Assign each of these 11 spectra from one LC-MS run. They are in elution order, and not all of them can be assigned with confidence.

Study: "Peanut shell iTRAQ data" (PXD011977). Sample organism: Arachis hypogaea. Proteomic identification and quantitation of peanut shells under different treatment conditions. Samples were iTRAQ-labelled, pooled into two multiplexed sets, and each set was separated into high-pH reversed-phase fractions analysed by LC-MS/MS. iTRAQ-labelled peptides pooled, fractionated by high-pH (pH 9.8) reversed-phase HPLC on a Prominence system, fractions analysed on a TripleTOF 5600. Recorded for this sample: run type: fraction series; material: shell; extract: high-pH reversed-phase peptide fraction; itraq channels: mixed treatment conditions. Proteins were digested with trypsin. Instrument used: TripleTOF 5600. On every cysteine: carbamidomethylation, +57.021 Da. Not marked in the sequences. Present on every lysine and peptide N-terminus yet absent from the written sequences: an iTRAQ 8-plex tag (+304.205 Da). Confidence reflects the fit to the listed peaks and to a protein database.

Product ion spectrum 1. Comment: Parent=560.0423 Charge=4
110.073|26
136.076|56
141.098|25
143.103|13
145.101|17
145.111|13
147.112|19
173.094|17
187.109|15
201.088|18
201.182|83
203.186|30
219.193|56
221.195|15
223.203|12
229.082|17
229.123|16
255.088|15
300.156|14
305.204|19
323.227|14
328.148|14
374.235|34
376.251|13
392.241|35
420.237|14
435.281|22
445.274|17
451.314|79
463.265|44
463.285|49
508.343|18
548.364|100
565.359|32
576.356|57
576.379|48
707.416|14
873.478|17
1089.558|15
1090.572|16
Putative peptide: SALMTTAYNVDNSGGK
Confidence: probable, 90%
Other possibilities: -
Molecular formula: C81[13C]14H157N25[15N]2O32S; Explained intensity: 42%; Precursor neutral mass: 2236.140 Da
Assignments:
110.073|26 ?
136.076|56 immonium Y
141.098|25 ?
143.103|13 ?
145.101|17 ?
145.111|13 ?
147.112|19 ?
173.094|17 ?
187.109|15 ?
201.088|18 ?
201.182|83 ?
203.186|30 ?
219.193|56 ?
221.195|15 ?
223.203|12 ?
229.082|17 ?
229.123|16 ?
255.088|15 ?
300.156|14 ?
305.204|19 ?
323.227|14 ?
328.148|14 ?
374.235|34 ?
376.251|13 ?
392.241|35 b(1)
420.237|14 ?
435.281|22 a(2)
445.274|17 b(2)-H2O
451.314|79 y(1)
463.265|44 ?
463.285|49 b(2)
508.343|18 y(2)
548.364|100 a(3)
565.359|32 y(3)
576.356|57 b(3)
576.379|48 ?
707.416|14 b(4)
873.478|17 ?
1089.558|15 ?
1090.572|16 ?

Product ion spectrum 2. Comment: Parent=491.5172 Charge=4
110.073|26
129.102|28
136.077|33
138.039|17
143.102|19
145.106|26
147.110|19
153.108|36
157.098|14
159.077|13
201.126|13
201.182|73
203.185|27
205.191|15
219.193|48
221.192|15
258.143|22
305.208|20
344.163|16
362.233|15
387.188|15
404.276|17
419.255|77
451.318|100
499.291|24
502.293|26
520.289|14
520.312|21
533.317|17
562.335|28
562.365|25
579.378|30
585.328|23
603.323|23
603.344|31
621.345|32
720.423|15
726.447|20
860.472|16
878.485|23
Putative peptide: NTTVTGVEMFQK
Confidence: secure, 99%
Other possibilities: -
Molecular formula: C72[13C]14H143N21[15N]2O26S; Explained intensity: 40%; Precursor neutral mass: 1962.040 Da
Assignments:
110.073|26 ?
129.102|28 ?
136.077|33 ?
138.039|17 ?
143.102|19 ?
145.106|26 ?
147.110|19 ?
153.108|36 ?
157.098|14 ?
159.077|13 ?
201.126|13 ?
201.182|73 ?
203.185|27 ?
205.191|15 ?
219.193|48 ?
221.192|15 ?
258.143|22 internal VTG
305.208|20 ?
344.163|16 ?
362.233|15 ?
387.188|15 internal TGVE
404.276|17 ?
419.255|77 b(1)
451.318|100 y(1)
499.291|24 ?
502.293|26 b(2)-H2O
520.289|14 ?
520.312|21 b(2)
533.317|17 ?
562.335|28 ?
562.365|25 ?
579.378|30 y(2)
585.328|23 ?
603.323|23 ?
603.344|31 b(3)-H2O
621.345|32 b(3)
720.423|15 b(4)
726.447|20 y(3)
860.472|16 b(6)-H2O
878.485|23 b(6)

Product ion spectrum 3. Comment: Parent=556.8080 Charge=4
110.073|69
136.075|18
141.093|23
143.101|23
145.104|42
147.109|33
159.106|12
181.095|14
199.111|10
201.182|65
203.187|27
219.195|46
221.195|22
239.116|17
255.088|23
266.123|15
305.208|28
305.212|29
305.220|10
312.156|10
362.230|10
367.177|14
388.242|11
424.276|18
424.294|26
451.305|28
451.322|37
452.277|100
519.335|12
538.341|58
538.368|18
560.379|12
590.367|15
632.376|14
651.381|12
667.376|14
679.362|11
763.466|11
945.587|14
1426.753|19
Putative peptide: FPTLVTHQESLESK
Confidence: probable, 90%
Other possibilities: -
Molecular formula: C86[13C]14H162N24[15N]2O30; Explained intensity: 40%; Precursor neutral mass: 2223.203 Da
Assignments:
110.073|69 immonium H
136.075|18 ?
141.093|23 ?
143.101|23 ?
145.104|42 ?
147.109|33 ?
159.106|12 ?
181.095|14 ?
199.111|10 ?
201.182|65 ?
203.187|27 ?
219.195|46 ?
221.195|22 ?
239.116|17 ?
255.088|23 ?
266.123|15 ?
305.208|28 cleaved tag
305.212|29 ?
305.220|10 ?
312.156|10 ?
362.230|10 ?
367.177|14 ?
388.242|11 ?
424.276|18 ?
424.294|26 a(1)
451.305|28 ?
451.322|37 y(1)
452.277|100 b(1)
519.335|12 ?
538.341|58 y(2)
538.368|18 ?
560.379|12 ?
590.367|15 ?
632.376|14 b(3)-H2O
651.381|12 ?
667.376|14 y(3)
679.362|11 b(9)^2+
763.466|11 b(4)
945.587|14 b(6)-H2O
1426.753|19 b(10)-H2O

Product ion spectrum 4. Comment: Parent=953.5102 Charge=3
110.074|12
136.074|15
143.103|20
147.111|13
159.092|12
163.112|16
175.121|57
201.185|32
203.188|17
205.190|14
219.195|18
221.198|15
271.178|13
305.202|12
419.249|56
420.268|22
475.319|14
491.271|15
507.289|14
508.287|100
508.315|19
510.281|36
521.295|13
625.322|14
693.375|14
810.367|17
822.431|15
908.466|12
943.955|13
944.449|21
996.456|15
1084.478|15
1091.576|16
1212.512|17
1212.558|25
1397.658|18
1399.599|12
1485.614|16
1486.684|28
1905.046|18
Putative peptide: TDSLADALAIAQHHDAVSGTEK
Confidence: uncertain, 60%
Other possibilities: HTATSFRHVVTSTRFAPNSGQPR (outside chance, 15%)
Different peptides fit this precursor.
Precursor neutral mass: 2857.509 Da
Assignments, taking the likeliest candidate:
110.074|12 ?
136.074|15 ?
143.103|20 ?
147.111|13 ?
159.092|12 ?
163.112|16 ?
175.121|57 ?
201.185|32 ?
203.188|17 ?
205.190|14 ?
219.195|18 ?
221.198|15 ?
271.178|13 ?
305.202|12 ?
419.249|56 ?
420.268|22 ?
475.319|14 ?
491.271|15 ?
507.289|14 ?
508.287|100 ?
508.315|19 ?
510.281|36 ?
521.295|13 b(2)
625.322|14 ?
693.375|14 ?
810.367|17 ?
822.431|15 ?
908.466|12 ?
943.955|13 ?
944.449|21 ?
996.456|15 ?
1084.478|15 ?
1091.576|16 b(8)
1212.512|17 ?
1212.558|25 ?
1397.658|18 ?
1399.599|12 ?
1485.614|16 ?
1486.684|28 ?
1905.046|18 ?

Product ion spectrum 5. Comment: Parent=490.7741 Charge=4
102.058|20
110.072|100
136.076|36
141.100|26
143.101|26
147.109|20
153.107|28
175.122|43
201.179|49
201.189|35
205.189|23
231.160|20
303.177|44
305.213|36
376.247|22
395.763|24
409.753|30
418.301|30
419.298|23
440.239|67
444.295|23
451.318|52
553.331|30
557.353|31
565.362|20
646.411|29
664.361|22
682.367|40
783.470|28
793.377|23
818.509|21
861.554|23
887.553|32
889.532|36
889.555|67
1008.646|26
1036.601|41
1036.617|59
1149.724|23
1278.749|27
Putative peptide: RLPFAFLEEIHQR
Confidence: secure, 99%
Other possibilities: -
Molecular formula: C84[13C]7H142N25[15N]O22; Explained intensity: 46%; Precursor neutral mass: 1959.067 Da
Assignments:
102.058|20 ?
110.072|100 immonium H
136.076|36 ?
141.100|26 ?
143.101|26 ?
147.109|20 ?
153.107|28 ?
175.122|43 y(1)
201.179|49 ?
201.189|35 ?
205.189|23 ?
231.160|20 b(1)^2+
303.177|44 y(2)
305.213|36 cleaved tag
376.247|22 ?
395.763|24 ?
409.753|30 ?
418.301|30 ?
419.298|23 ?
440.239|67 y(3)
444.295|23 ?
451.318|52 ?
553.331|30 y(4)
557.353|31 ?
565.362|20 ?
646.411|29 ?
664.361|22 y(5)-H2O
682.367|40 y(5)
783.470|28 ?
793.377|23 ?
818.509|21 b(4)
861.554|23 a(5)
887.553|32 ?
889.532|36 ?
889.555|67 b(5)
1008.646|26 ?
1036.601|41 ?
1036.617|59 b(6)
1149.724|23 b(7)
1278.749|27 b(8)

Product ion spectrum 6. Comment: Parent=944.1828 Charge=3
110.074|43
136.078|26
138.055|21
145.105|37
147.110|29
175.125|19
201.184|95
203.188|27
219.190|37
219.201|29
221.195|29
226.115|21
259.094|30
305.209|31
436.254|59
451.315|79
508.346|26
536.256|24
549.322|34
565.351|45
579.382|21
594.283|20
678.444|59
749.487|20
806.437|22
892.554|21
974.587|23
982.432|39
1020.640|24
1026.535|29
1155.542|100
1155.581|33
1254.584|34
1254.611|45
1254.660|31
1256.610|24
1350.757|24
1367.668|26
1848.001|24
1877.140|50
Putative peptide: MISTSSDEVIITNDGATILNK
Confidence: probable, 90%
Other possibilities: -
Molecular formula: C107[13C]14H208N30[15N]2O42S; Explained intensity: 35%; Precursor neutral mass: 2829.527 Da
Assignments:
110.074|43 ?
136.078|26 ?
138.055|21 ?
145.105|37 ?
147.110|29 ?
175.125|19 ?
201.184|95 ?
203.188|27 ?
219.190|37 ?
219.201|29 ?
221.195|29 ?
226.115|21 ?
259.094|30 ?
305.209|31 cleaved tag
436.254|59 b(1)
451.315|79 y(1)
508.346|26 ?
536.256|24 ?
549.322|34 ?
565.351|45 y(2)
579.382|21 ?
594.283|20 ?
678.444|59 y(3)
749.487|20 ?
806.437|22 b(5)-H2O
892.554|21 ?
974.587|23 ?
982.432|39 ?
1020.640|24 y(7)
1026.535|29 ?
1155.542|100 b(8)
1155.581|33 ?
1254.584|34 ?
1254.611|45 b(9)
1254.660|31 ?
1256.610|24 ?
1350.757|24 y(10)
1367.668|26 ?
1848.001|24 ?
1877.140|50 ?

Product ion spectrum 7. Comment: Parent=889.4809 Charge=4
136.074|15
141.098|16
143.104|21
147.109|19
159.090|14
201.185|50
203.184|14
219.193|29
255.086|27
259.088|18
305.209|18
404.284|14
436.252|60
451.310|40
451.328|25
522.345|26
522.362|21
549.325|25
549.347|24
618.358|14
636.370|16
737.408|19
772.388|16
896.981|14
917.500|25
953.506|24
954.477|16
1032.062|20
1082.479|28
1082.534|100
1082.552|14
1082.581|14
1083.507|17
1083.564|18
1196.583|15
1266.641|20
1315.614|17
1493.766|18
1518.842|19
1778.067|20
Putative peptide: MISTSEEIAQVGTISANGEREIGELIAK
Confidence: probable, 90%
Other possibilities: -
Molecular formula: C138[13C]14H260N40[15N]2O52S; Explained intensity: 38%; Precursor neutral mass: 3553.894 Da
Assignments:
136.074|15 ?
141.098|16 ?
143.104|21 ?
147.109|19 ?
159.090|14 ?
201.185|50 ?
203.184|14 ?
219.193|29 ?
255.086|27 ?
259.088|18 ?
305.209|18 ?
404.284|14 ?
436.252|60 b(1)
451.310|40 y(1)
451.328|25 ?
522.345|26 ?
522.362|21 y(2)
549.325|25 ?
549.347|24 b(2)
618.358|14 b(3)-H2O
636.370|16 b(3)
737.408|19 b(4)
772.388|16 ?
896.981|14 ?
917.500|25 ?
953.506|24 b(6)
954.477|16 ?
1032.062|20 ?
1082.479|28 ?
1082.534|100 b(7)
1082.552|14 ?
1082.581|14 ?
1083.507|17 ?
1083.564|18 ?
1196.583|15 ?
1266.641|20 b(9)
1315.614|17 ?
1493.766|18 b(11)
1518.842|19 ?
1778.067|20 ?

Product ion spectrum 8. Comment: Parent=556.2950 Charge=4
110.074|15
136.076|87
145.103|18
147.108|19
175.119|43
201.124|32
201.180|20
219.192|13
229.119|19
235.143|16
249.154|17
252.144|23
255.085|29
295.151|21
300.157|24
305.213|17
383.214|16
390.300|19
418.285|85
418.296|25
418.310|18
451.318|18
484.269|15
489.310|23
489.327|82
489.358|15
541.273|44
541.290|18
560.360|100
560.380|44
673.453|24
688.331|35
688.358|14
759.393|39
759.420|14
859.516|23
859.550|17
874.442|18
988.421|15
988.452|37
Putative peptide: LAALADLYVNDAFGTAHR
Confidence: secure, 99%
Other possibilities: -
Molecular formula: C93[13C]7H156N27[15N]O29; Explained intensity: 52%; Precursor neutral mass: 2221.151 Da
Assignments:
110.074|15 immonium H
136.076|87 immonium Y
145.103|18 ?
147.108|19 ?
175.119|43 y(1)
201.124|32 internal DL-CO
201.180|20 ?
219.192|13 ?
229.119|19 internal DL
235.143|16 ?
249.154|17 ?
252.144|23 ?
255.085|29 ?
295.151|21 y(2)-NH3
300.157|24 internal LAD
305.213|17 cleaved tag
383.214|16 y(3)
390.300|19 a(1)
418.285|85 ?
418.296|25 b(1)
418.310|18 ?
451.318|18 ?
484.269|15 y(4)
489.310|23 ?
489.327|82 b(2)
489.358|15 ?
541.273|44 ?
541.290|18 y(5)
560.360|100 ?
560.380|44 b(3)
673.453|24 b(4)
688.331|35 ?
688.358|14 y(6)
759.393|39 y(7)
759.420|14 ?
859.516|23 b(6)
859.550|17 ?
874.442|18 ?
988.421|15 ?
988.452|37 y(9)

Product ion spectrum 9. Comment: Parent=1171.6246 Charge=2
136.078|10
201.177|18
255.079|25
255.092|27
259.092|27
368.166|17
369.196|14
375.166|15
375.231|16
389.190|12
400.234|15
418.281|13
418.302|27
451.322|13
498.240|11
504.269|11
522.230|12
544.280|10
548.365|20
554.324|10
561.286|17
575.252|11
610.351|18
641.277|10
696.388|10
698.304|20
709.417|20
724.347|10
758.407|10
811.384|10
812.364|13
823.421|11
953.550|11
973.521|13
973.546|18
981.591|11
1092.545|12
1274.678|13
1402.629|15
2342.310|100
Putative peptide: IYQLMDSVDSYIPIPQR
Confidence: probable, 90%
Other possibilities: -
Molecular formula: C99[13C]7H168N25[15N]O31S; Explained intensity: 17%; Precursor neutral mass: 2341.235 Da
Assignments:
136.078|10 immonium Y
201.177|18 ?
255.079|25 ?
255.092|27 ?
259.092|27 ?
368.166|17 ?
369.196|14 ?
375.166|15 ?
375.231|16 ?
389.190|12 ?
400.234|15 y(3)
418.281|13 ?
418.302|27 b(1)
451.322|13 ?
498.240|11 ?
504.269|11 ?
522.230|12 ?
544.280|10 ?
548.365|20 ?
554.324|10 ?
561.286|17 ?
575.252|11 ?
610.351|18 ?
641.277|10 ?
696.388|10 ?
698.304|20 ?
709.417|20 b(3)
724.347|10 ?
758.407|10 ?
811.384|10 ?
812.364|13 ?
823.421|11 ?
953.550|11 b(5)
973.521|13 ?
973.546|18 y(8)
981.591|11 ?
1092.545|12 ?
1274.678|13 y(11)
1402.629|15 ?
2342.310|100 ?

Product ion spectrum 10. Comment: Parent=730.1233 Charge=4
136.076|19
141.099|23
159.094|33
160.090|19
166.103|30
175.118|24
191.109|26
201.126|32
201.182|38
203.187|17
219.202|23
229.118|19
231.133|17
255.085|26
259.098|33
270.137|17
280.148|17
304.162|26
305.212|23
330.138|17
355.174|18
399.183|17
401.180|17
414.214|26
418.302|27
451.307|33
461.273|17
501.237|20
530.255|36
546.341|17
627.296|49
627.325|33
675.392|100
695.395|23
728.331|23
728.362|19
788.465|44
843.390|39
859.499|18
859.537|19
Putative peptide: LQELASQLVDLWNLM(+15.99)DTPPEER
Confidence: probable, 90%
Other possibilities: -
Molecular formula: C121[13C]7H205N32[15N]O42S; Explained intensity: 33%; Precursor neutral mass: 2916.464 Da
Assignments:
136.076|19 ?
141.099|23 ?
159.094|33 immonium W
160.090|19 ?
166.103|30 ?
175.118|24 y(1)
191.109|26 ?
201.126|32 ?
201.182|38 ?
203.187|17 ?
219.202|23 ?
229.118|19 ?
231.133|17 ?
255.085|26 ?
259.098|33 ?
270.137|17 ?
280.148|17 ?
304.162|26 y(2)
305.212|23 cleaved tag
330.138|17 ?
355.174|18 ?
399.183|17 ?
401.180|17 ?
414.214|26 internal LWN
418.302|27 b(1)
451.307|33 ?
461.273|17 ?
501.237|20 ?
530.255|36 y(4)
546.341|17 ?
627.296|49 ?
627.325|33 ?
675.392|100 b(3)
695.395|23 ?
728.331|23 ?
728.362|19 y(6)
788.465|44 ?
843.390|39 y(7)
859.499|18 ?
859.537|19 ?

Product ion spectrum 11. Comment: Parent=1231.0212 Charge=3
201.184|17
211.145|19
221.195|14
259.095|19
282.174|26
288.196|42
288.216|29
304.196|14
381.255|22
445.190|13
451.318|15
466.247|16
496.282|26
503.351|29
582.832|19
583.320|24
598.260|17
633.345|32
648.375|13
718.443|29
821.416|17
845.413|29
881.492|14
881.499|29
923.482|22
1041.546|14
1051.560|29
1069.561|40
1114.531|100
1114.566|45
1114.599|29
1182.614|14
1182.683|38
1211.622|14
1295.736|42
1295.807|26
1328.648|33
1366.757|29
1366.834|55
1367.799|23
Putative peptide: VVSQYSTLLAP(+15.99)LAVDSVLSVVDPATPDMVDLR
Confidence: probable, 90%
Other possibilities: -
Molecular formula: C157[13C]7H272N39[15N]O53S; Explained intensity: 32%; Precursor neutral mass: 3690.042 Da
Assignments:
201.184|17 ?
211.145|19 ?
221.195|14 ?
259.095|19 ?
282.174|26 ?
288.196|42 ?
288.216|29 ?
304.196|14 ?
381.255|22 ?
445.190|13 ?
451.318|15 ?
466.247|16 ?
496.282|26 ?
503.351|29 b(2)
582.832|19 ?
583.320|24 ?
598.260|17 ?
633.345|32 y(5)
648.375|13 ?
718.443|29 b(4)
821.416|17 ?
845.413|29 y(7)
881.492|14 ?
881.499|29 b(5)
923.482|22 ?
1041.546|14 y(20)-NH3^2+
1051.560|29 b(7)-H2O
1069.561|40 ?
1114.531|100 ?
1114.566|45 y(10)
1114.599|29 ?
1182.614|14 ?
1182.683|38 b(8)
1211.622|14 ?
1295.736|42 b(9)
1295.807|26 ?
1328.648|33 y(12)
1366.757|29 ?
1366.834|55 ?
1367.799|23 ?